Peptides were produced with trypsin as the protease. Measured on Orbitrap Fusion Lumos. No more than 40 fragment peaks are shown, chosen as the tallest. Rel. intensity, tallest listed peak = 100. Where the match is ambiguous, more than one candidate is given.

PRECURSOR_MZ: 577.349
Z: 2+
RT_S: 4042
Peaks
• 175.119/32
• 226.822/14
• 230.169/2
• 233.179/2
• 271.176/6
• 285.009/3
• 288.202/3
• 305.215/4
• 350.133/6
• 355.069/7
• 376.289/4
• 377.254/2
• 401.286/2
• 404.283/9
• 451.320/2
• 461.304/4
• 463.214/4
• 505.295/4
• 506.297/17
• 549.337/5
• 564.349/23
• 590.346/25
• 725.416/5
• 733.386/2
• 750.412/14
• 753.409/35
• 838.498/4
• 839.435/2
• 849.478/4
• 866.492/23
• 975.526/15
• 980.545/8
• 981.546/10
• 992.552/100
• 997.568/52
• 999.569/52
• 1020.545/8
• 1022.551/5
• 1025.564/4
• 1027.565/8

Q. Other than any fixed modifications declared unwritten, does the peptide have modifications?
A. Yep: a TMTpro tag on the N-terminus.

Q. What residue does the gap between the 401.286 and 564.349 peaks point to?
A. Observed 163.063, residue mass 163.063, matched to tyrosine (Y).

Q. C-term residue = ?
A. R = arginine.

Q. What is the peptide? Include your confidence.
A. [TMTpro]-VGEYLLR, probability 99%

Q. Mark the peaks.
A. 175.12 = y1; 271.18 = y2-NH3; 288.20 = y2; 305.22 = cleaved tag; 350.13 = internal GEY; 376.29 = a1; 401.29 = y3; 404.28 = b1; 461.30 = b2; 463.21 = internal GEYL; 564.35 = y4; 590.35 = b3; 725.42 = a4; 733.39 = y6-NH3; 750.41 = y6; 753.41 = b4; 838.50 = a5; 866.49 = b5

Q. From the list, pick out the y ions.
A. y1, y2, y3, y4 and y6.